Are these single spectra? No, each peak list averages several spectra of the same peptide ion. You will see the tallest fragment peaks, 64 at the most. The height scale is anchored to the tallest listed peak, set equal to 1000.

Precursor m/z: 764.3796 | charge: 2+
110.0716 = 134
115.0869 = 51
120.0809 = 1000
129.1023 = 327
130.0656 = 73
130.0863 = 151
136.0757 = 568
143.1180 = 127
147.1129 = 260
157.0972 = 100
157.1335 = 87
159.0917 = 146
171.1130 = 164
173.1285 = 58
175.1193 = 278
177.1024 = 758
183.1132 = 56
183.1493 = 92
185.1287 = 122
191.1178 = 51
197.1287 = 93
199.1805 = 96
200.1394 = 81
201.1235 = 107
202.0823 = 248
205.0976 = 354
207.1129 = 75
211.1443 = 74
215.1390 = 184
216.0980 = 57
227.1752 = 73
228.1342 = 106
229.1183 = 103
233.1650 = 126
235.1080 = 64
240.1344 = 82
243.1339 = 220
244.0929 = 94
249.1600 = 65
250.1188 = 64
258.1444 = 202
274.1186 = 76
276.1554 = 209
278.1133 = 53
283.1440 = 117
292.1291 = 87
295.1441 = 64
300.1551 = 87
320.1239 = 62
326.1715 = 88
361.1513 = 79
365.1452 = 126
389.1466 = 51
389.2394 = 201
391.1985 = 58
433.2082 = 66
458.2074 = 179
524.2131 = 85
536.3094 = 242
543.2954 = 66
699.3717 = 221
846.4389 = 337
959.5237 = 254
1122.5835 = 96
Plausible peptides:
#1 GFSNYLFYFIEK (firm, 99%)
Mods: none
Elemental formula: C77H102N14O19
Matched intensity: 66%
Protein: Lipopolysaccharide glucosyltransferase WaaO (waaO, P27128)
Position in protein: 325-336
Identified fragments: 147.11 = y1, 276.16 = y2, 389.24 = y3, 536.31 = y4, 699.37 = y5, 846.44 = y6, 959.52 = y7, 1122.58 = y8, 205.10 = b2, 292.13 = b3, 129.10 = y1-H2O, 130.09 = y1-NH3, 258.14 = y2-H2O, 274.12 = b3-H2O, 389.15 = b4-NH3, 177.10 = a2, 202.08 = int SN, 207.11 = int FS-CO, 215.14 = int IE-CO, 235.11 = int FS, 243.13 = int IE, 250.12 = int NY-CO, 278.11 = int NY, 365.15 = int SNY, 391.20 = int NYL, 458.21 = int FYF, 120.08 = imm(F), 136.08 = imm(Y)

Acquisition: Species of origin: Escherichia coli. Fragmented by HCD.